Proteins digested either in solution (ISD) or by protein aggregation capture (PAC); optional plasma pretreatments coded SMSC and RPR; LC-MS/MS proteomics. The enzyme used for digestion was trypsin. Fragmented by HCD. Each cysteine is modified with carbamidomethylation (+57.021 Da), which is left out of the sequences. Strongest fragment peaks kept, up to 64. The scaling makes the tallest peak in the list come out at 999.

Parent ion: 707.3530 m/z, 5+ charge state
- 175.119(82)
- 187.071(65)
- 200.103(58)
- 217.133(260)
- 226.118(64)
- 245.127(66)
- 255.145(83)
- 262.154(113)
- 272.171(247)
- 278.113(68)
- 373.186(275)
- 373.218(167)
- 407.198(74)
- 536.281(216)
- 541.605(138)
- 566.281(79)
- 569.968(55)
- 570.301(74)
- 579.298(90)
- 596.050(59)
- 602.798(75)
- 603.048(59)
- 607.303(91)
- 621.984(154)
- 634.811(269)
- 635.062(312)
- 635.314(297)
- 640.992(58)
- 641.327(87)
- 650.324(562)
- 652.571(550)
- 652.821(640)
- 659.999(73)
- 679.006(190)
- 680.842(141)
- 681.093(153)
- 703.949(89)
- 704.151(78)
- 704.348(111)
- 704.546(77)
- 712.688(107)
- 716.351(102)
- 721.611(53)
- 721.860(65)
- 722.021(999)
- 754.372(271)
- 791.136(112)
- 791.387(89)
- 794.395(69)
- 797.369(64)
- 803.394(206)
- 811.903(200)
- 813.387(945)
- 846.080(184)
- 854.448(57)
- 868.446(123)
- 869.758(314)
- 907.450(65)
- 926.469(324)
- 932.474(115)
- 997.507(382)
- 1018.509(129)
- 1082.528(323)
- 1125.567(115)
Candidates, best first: {"SSNKPQRPVFTHENIQGGGEPFQALYNYTPR": "confident"}
Modified residues: none
Elemental formula: C157H234N46O48
Monoisotopic mass: 3531.7284 Da
Precursor error: +0.1 ppm
Explained intensity: 68%
Bond coverage: 17 of 30
Termini: one end was not made by the enzyme
Order not fixed by the main ion series: S1-N14
What each peak is: {"175.12": "y1", "272.17": "y2", "373.22": "y3", "536.28": "y4", "650.32": "y5", "813.39": "y6", "407.20": "y6++", "926.47": "y7", "997.51": "y8", "1125.57": "y9", "811.90": "b14++", "541.61": "b14+++", "868.45": "b15++", "579.30": "b15+++", "932.47": "b16++", "621.98": "b16+++", "640.99": "b17+++", "660.00": "b18+++", "679.01": "b19+++", "1082.53": "b20++", "722.02": "b20+++", "754.37": "b21+++", "803.39": "b22+++", "846.08": "b23+++", "869.76": "b24+++", "907.45": "b25+++", "255.15": "y2-NH3", "200.10": "b4-H2O++", "703.95": "precursor-NH3^5", "187.07": "GE internal", "217.13": "PF-CO internal", "226.12": "PQ internal", "245.13": "PF internal", "278.11": "YN internal", "373.19": "PFQ internal", "641.33": "b17+++ iso1", "704.15": "precursor-NH3^5 iso1", "704.35": "precursor-NH3^5 iso2", "704.55": "precursor-NH3^5 iso3"}